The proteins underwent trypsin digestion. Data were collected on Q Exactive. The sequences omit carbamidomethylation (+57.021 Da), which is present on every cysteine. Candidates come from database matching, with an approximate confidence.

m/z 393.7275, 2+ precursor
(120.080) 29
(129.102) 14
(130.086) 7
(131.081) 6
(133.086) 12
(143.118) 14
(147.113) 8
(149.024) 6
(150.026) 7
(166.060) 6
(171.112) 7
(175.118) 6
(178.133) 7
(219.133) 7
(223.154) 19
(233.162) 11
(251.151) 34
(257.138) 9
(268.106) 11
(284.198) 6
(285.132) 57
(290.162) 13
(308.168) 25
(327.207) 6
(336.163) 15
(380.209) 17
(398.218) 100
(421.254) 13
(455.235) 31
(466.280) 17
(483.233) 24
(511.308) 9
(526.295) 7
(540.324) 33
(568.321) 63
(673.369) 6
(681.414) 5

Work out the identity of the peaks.
120.08  Imm-F
219.13  y2+
233.16  a2+
284.20  int LGL
380.21  b3-H2O+
398.22  b3+
421.25  int HLGL
511.31  b4+
526.30  y5+
568.32  b5+
673.37  y6+
681.41  b6+

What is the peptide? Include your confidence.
{"LFHLGLS": 0.98}

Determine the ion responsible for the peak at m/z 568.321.
m/z 568.321: b5+, the first 5 residues (LFHLG), charge 1+.

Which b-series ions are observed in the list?
b3, b4, b5 and b6.

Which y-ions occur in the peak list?
y2, y5 and y6.